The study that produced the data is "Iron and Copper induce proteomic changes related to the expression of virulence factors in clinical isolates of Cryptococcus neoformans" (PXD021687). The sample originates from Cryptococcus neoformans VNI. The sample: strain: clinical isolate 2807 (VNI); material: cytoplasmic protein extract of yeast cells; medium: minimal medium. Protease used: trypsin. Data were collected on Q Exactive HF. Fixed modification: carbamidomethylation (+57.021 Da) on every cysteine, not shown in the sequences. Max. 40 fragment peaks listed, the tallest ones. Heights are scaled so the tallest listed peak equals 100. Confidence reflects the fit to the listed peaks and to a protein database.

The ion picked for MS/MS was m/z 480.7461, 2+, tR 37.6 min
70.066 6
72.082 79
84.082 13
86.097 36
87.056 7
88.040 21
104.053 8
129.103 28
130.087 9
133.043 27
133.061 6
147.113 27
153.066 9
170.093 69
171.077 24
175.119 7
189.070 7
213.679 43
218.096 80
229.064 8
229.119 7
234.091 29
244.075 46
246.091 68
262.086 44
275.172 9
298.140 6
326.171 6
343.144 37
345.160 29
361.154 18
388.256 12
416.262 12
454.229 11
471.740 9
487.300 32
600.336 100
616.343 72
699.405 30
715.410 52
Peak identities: 147.11 -> y1 +K, 275.17 -> y2 +Q, 388.26 -> y3 +L, 600.34 -> y5 +PD, 699.41 -> y6 +V, 262.09 -> b2 +CT, 361.15 -> b3 +V, 129.10 -> y1-H2O, 130.09 -> y1-NH3, 244.08 -> b2-H2O, 343.14 -> b3-H2O, 133.04 -> a1, 234.09 -> a2, 471.74 -> prec-H2O^2+, 229.12 -> int. DL, 326.17 -> int. PDL, 454.23 -> int. PDLQ, 70.07 -> imm P, 72.08 -> imm V, 84.08 -> imm K-NH3, 86.10 -> imm L/I, 88.04 -> imm D
Proposed peptide: CTVPDLQK, 99%
Modified residues: only the fixed ones
Molecular formula: C40H69N11O14S
Calculated monoisotopic mass: 959.4746 Da
Precursor mass error: +3.2 ppm
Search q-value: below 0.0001
Source protein: Argonaute (CNAG_04609, J9VW13)
Location: 517-524
Taxon: Cryptococcus neoformans
Precursor neutral mass: 959.478 Da
Stretches of unproven order: C1-T2, P4-D5
Probably co-isolated: NMVEAAAVR/2 at m/z 480.75, with 175.12 -> y1, 246.09 -> b2, 345.16 -> b3, 416.26 -> y4, 487.30 -> y5, 616.34 -> y6, 715.41 -> y7